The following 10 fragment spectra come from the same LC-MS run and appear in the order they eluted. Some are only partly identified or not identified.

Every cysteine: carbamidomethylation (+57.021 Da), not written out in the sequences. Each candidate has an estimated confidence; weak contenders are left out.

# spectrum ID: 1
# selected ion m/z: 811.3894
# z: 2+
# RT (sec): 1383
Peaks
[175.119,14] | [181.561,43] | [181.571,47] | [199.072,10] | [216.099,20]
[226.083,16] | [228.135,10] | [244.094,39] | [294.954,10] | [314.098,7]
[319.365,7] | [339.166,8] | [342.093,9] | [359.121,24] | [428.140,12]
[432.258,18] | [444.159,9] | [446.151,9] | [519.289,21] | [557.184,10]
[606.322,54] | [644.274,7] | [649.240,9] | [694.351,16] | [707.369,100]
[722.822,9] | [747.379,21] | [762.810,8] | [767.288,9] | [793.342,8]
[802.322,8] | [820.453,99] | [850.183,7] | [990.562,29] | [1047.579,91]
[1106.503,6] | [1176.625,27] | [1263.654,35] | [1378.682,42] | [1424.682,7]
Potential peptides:
- NEDSEGK[+42.0106]LTSSSK[+42.0106]R (0.90)
Modified residues: acetylation on K7 and acetylation on K13
Precursor mass error: +3.2 ppm
Order not fixed by the main ion series: N1-E2, S12-K13
Fragment annotation:
* 175.12 = y1
* 216.10 = a2
* 226.08 = b2-H2O
* 228.14 = GK[+42.0106] internal
* 244.09 = b2
* 342.09 = b3-NH3
* 359.12 = b3
* 428.14 = b4-H2O
* 432.26 = y3
* 446.15 = b4
* 519.29 = y4
* 557.18 = b5-H2O
* 606.32 = y5
* 707.37 = y6
* 802.32 = b7
* 820.45 = y7
* 990.56 = y8
* 1047.58 = y9
* 1176.63 = y10
* 1263.65 = y11
* 1378.68 = y12

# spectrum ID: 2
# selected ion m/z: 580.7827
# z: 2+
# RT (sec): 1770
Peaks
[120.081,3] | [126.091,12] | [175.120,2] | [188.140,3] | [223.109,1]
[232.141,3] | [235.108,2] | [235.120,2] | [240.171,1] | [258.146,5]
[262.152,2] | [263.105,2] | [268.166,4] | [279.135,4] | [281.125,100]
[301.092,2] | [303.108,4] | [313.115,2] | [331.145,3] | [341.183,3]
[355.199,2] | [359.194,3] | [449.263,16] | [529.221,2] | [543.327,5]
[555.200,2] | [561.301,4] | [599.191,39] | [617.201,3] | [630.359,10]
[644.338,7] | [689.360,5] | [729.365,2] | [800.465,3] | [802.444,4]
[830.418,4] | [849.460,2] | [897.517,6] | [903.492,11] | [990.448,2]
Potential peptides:
- K[+42.0106]CWPK[+42.0106]DSR (0.40)
Fragment annotation:
* 126.09 = imm(K(ac)-NH3)
* 175.12 = y1
* 262.15 = y2
* 331.15 = b2
* 644.34 = y5
* 830.42 = y6
* 990.45 = y7

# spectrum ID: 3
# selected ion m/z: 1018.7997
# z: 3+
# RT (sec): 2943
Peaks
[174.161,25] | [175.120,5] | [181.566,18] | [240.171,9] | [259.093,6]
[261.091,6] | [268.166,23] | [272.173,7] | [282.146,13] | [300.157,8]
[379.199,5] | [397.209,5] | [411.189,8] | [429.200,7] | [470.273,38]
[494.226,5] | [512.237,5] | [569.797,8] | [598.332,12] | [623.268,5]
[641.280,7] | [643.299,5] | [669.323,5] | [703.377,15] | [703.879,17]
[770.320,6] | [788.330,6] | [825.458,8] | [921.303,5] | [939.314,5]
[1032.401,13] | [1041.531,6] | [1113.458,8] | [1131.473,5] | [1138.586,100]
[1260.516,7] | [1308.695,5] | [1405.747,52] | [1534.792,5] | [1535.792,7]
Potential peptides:
- EK[+42.0106]ETEEEDVEMEEPK[+42.0106]PSENLQPTPR (0.80)
- [+42.0106]-EKETEEEDVEMEEPK[+42.0106]PSENLQPTPR (0.05)
Fragment annotation (first sequence):
* 175.12 = y1
* 240.17 = PK[+42.0106]-CO internal
* 259.09 = EE internal
* 261.09 = EM internal
* 268.17 = PK[+42.0106] internal
* 272.17 = y2
* 282.15 = b2-H2O
* 300.16 = b2
* 379.20 = EPK[+42.0106]-H2O internal
* 397.21 = EPK[+42.0106] internal
* 411.19 = b3-H2O
* 429.20 = b3
* 470.27 = y4
* 512.24 = b4-H2O
* 569.80 = y10++
* 598.33 = y5
* 641.28 = b5-H2O
* 669.32 = PSENLQ internal
* 703.38 = y12++
* 703.88 = y12++ isotope
* 770.32 = b6-H2O
* 788.33 = b6
* 825.46 = y7
* 1032.40 = b8
* 1041.53 = y9
* 1113.46 = b9-H2O
* 1131.47 = b9
* 1138.59 = y10
* 1260.52 = b10
* 1308.70 = y11
* 1405.75 = y12
* 1534.79 = y13
* 1535.79 = y13 isotope

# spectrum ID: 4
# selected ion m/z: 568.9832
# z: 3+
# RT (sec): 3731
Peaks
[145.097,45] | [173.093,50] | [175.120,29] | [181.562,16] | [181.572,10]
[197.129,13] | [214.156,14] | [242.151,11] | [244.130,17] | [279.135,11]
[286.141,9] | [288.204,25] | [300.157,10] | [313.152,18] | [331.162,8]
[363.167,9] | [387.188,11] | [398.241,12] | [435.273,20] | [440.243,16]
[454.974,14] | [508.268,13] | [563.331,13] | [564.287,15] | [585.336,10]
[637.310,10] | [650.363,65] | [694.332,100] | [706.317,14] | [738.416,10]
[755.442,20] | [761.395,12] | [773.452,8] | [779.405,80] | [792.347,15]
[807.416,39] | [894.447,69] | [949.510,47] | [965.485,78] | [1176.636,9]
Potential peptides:
- QLSSLGK[+42.0106]K[+42.0106]ESQFLR (0.90)
Modified residues: acetylation on K7 and acetylation on K8
Precursor mass error: +4.2 ppm
Order not fixed by the main ion series: Q1-L2, S3-L5, G6-K7
Fragment annotation:
* 175.12 = y1
* 214.16 = a2
* 242.15 = b2
* 288.20 = y2
* 363.17 = SQF internal
* 387.19 = K[+42.0106]ES internal
* 398.24 = GK[+42.0106]K[+42.0106] internal
* 435.27 = y3
* 563.33 = y4
* 650.36 = y5
* 738.42 = b7-H2O
* 761.40 = y6-H2O
* 779.41 = y6
* 949.51 = y7
* 1176.64 = y9

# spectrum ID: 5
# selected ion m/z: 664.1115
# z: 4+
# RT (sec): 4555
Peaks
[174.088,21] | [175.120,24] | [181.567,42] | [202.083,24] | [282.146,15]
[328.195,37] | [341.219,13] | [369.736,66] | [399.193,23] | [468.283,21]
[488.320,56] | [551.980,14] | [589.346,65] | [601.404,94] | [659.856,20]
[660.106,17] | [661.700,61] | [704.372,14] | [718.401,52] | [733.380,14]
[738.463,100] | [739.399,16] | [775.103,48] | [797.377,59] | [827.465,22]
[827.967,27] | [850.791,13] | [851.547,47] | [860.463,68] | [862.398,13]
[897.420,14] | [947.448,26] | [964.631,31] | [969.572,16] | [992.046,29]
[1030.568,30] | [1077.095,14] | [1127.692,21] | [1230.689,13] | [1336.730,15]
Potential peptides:
- NSEK[+42.0106]K[+42.0106]SLEHQNFYLLHLSLLR (0.85)
Modified residues: acetylation on K4 and acetylation on K5
Precursor mass error: +5.5 ppm
Order not fixed by the main ion series: N1-S2, S6-E8, H9-F12, S18-L20
Fragment annotation:
* 174.09 = a2
* 175.12 = y1
* 202.08 = b2
* 341.22 = K[+42.0106]K[+42.0106] internal
* 369.74 = y6++
* 488.32 = y4
* 551.98 = y13+++
* 601.40 = y5
* 659.86 = precursor-NH3++++
* 660.11 = precursor-NH3++++ isotope
* 661.70 = y16+++
* 718.40 = y17+++
* 738.46 = y6
* 775.10 = y18+++
* 827.47 = y13++
* 827.97 = y13++ isotope
* 851.55 = y7
* 964.63 = y8
* 992.05 = y16++
* 1077.10 = y17++
* 1127.69 = y9

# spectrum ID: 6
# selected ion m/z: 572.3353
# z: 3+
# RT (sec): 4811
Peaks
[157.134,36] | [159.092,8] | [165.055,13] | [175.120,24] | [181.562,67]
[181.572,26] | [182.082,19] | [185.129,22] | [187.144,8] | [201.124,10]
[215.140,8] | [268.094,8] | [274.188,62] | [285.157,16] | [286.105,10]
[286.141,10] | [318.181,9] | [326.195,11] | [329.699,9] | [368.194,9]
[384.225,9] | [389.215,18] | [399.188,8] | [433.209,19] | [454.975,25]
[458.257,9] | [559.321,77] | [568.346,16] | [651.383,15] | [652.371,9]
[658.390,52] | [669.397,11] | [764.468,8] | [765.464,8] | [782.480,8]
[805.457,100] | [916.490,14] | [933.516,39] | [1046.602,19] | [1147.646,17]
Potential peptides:
- ALVNK[+42.0106]TLQFVK[+42.0106]DVR (0.90)
Modified residues: acetylation on K5 and acetylation on K11
Precursor mass error: +3.7 ppm
Order not fixed by the main ion series: A1-L2, V3-K5
Fragment annotation:
* 157.13 = a2
* 175.12 = y1
* 185.13 = b2
* 187.14 = TL-CO internal
* 215.14 = TL internal
* 274.19 = y2
* 285.16 = NK[+42.0106] internal
* 286.14 = K[+42.0106]D internal
* 326.20 = b6-H2O++
* 329.70 = y5++
* 384.23 = VNK[+42.0106] internal
* 389.22 = y3
* 458.26 = y7-H2O++
* 559.32 = y4
* 568.35 = b5
* 651.38 = b6-H2O
* 652.37 = b6-NH3
* 658.39 = y5
* 669.40 = b6
* 764.47 = b7-H2O
* 782.48 = b7
* 805.46 = y6
* 916.49 = y7-NH3
* 933.52 = y7
* 1046.60 = y8
* 1147.65 = y9

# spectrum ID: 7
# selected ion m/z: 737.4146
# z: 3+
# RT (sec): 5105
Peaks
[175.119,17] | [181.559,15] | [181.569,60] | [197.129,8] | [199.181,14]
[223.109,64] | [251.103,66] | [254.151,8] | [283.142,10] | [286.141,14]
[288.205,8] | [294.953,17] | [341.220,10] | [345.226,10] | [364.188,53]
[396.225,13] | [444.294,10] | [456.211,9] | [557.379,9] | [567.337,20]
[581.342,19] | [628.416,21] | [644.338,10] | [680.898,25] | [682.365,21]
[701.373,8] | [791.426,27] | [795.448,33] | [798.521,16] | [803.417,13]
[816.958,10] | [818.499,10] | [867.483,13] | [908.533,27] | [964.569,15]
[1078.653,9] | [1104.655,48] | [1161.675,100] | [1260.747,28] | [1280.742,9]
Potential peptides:
- SYLITSN[+0.9840]GLVGPVLIDAAHIR (0.95)
Modified residues: deamidation on N7
Precursor mass error: +5.1 ppm
Order not fixed by the main ion series: S1-Y2, S6-L9, P12-V13, A17-H19
Fragment annotation:
* 175.12 = y1
* 197.13 = PV internal
* 223.11 = a2
* 251.10 = b2
* 254.15 = VGP internal
* 286.14 = N[+0.9840]GL internal
* 288.21 = y2
* 364.19 = b3
* 567.34 = y5
* 581.34 = y11++
* 682.37 = y6
* 795.45 = y7
* 816.96 = y16++
* 867.48 = y17++
* 908.53 = y8
* 1104.66 = y10
* 1161.68 = y11
* 1260.75 = y12

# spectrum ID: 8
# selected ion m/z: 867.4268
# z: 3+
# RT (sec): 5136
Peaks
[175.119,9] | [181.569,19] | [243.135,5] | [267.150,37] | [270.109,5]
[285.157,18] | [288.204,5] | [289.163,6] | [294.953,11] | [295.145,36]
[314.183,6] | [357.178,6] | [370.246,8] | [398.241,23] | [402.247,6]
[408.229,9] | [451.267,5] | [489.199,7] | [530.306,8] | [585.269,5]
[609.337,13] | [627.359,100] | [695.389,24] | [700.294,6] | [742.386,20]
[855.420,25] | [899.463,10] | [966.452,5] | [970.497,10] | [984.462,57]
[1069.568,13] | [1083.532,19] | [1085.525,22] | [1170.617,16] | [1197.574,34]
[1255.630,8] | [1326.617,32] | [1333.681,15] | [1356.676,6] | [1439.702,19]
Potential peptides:
- K[+42.0106]NIPNPFEDFTK[+42.0106]DDIDPGAINR (0.90)
Modified residues: acetylation on K1 and acetylation on K12
Precursor mass error: +1.2 ppm
Order not fixed by the main ion series: K1-N2, P4-N5, P6-F10, D14-I15, G18-A19
Fragment annotation:
* 175.12 = y1
* 270.11 = DPG internal
* 285.16 = b2
* 289.16 = y2
* 314.18 = y6++
* 370.25 = a3
* 398.24 = b3
* 402.25 = y3
* 489.20 = PFED internal
* 530.31 = y5
* 585.27 = PNPFE internal
* 609.34 = b5
* 627.36 = y6
* 700.29 = PNPFED internal
* 742.39 = y7
* 970.50 = y9
* 1085.53 = y10
* 1255.63 = y11
* 1356.68 = y12

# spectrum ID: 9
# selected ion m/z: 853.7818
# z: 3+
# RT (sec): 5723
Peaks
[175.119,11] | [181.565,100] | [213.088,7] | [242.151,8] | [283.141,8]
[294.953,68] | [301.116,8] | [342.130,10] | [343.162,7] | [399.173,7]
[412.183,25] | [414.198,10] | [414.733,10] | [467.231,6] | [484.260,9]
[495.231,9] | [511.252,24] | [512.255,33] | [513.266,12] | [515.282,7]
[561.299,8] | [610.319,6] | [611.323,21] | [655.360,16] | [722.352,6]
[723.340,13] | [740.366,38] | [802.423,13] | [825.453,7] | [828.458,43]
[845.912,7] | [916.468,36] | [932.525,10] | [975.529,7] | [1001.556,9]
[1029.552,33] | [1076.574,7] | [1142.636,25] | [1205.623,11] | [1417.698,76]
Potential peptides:
- HGISFLFNLIPDETFPK[+42.0106]TK[+42.0106]DR (0.90)
Modified residues: acetylation on K17 and acetylation on K19
Precursor mass error: +2.6 ppm
Order not fixed by the main ion series: H1-L6, P11-D12, P16-K17, T18-D20
Fragment annotation:
* 175.12 = y1
* 342.13 = PDE internal
* 414.73 = y6++
* 515.28 = b9++
* 561.30 = y4
* 655.36 = b6
* 802.42 = b7
* 828.46 = y6
* 916.47 = b8
* 975.53 = y7
* 1001.56 = a9
* 1029.55 = b9
* 1076.57 = y8
* 1142.64 = b10
* 1205.62 = y9
* 1417.70 = y11

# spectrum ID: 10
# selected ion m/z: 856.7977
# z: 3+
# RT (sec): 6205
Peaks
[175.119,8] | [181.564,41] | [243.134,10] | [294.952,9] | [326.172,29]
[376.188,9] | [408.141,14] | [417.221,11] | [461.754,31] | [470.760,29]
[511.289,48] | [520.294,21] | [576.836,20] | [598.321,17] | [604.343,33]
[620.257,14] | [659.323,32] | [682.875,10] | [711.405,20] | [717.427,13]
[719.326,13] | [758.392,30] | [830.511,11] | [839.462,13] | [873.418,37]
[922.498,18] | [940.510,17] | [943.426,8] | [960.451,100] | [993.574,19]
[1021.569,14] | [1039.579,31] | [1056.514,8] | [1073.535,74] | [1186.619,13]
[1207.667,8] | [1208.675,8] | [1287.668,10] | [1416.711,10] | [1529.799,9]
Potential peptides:
- K[+42.0106]EQK[+42.0106]LQTVLETLLSDVNQNQR (0.80)
- [+42.0106]-KEQK[+42.0106]LQTVLETLLSDVNQNQR (0.05)
Fragment annotation (first sequence):
* 175.12 = y1
* 243.13 = LE internal
* 417.22 = y3
* 461.75 = b7-H2O++
* 470.76 = b7++
* 511.29 = b8-H2O++
* 520.29 = b8++
* 576.84 = b9++
* 598.32 = b4
* 659.32 = y5
* 682.88 = b11-H2O++
* 711.41 = b5
* 758.39 = y6
* 839.46 = b6
* 873.42 = y7
* 922.50 = b7-H2O
* 940.51 = b7
* 943.43 = y8-NH3
* 960.45 = y8
* 1021.57 = b8-H2O
* 1039.58 = b8
* 1056.51 = y9-NH3
* 1073.54 = y9
* 1186.62 = y10
* 1287.67 = y11
* 1416.71 = y12
* 1529.80 = y13

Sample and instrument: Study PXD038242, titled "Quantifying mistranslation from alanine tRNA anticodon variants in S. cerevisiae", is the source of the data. The sample was taken from Saccharomyces cerevisiae. Protease for the digest: trypsin. Data were collected with HCD fragmentation on Orbitrap Eclipse.